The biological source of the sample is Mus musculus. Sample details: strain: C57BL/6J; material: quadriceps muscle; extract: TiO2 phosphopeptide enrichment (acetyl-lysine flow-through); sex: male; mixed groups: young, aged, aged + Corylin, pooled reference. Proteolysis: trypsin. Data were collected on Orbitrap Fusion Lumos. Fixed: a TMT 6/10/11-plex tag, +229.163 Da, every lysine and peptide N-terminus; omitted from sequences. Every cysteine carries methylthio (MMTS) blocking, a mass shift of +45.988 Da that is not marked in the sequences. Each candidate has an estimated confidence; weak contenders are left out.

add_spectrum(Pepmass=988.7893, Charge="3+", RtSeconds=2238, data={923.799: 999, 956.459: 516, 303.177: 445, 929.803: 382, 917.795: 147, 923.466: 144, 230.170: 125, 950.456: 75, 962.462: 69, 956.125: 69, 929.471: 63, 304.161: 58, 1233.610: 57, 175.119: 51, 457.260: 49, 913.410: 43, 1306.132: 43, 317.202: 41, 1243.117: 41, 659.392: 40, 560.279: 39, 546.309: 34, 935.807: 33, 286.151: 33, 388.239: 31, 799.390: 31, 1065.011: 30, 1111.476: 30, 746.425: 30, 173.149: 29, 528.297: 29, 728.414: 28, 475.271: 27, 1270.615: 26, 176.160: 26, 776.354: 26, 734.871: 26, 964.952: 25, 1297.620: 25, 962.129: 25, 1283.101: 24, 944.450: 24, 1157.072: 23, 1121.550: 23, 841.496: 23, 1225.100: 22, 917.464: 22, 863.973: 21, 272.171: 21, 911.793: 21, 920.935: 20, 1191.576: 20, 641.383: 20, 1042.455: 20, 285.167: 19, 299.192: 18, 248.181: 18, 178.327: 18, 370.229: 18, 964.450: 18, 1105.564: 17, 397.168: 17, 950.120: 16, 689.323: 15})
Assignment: SASALS[Phospho]ISGGEEKS[Phospho]EHSEAADQR, 55%; or SASALSIS[Phospho]GGEEKS[Phospho]EHSEAADQR, 40%
The site of the modification is ambiguous.
Peaks accounted for (first sequence):
y1	175.119
whole tag	230.170
y2-H2O	285.167
y2-NH3	286.151
y2	303.177
b1	317.202
b2-H2O	370.229
b2	388.239
b3-H2O	457.260
b3	475.271
b4-H2O	528.297
b4	546.309
y5	560.279
b5-H2O	641.383
b5	659.392
y6	689.323
b6-H3PO4	728.414
y11-H3PO4²⁺	734.871
y7	776.354
y12-H3PO4²⁺	799.390
b7-H3PO4	841.496
y8	913.410
y15-H3PO4²⁺	920.935
precursor-H3PO4³⁺	956.125
y16-H3PO4²⁺	964.450
y16-H3PO4²⁺ iso1	964.952
y9	1042.455
y10-H3PO4	1111.476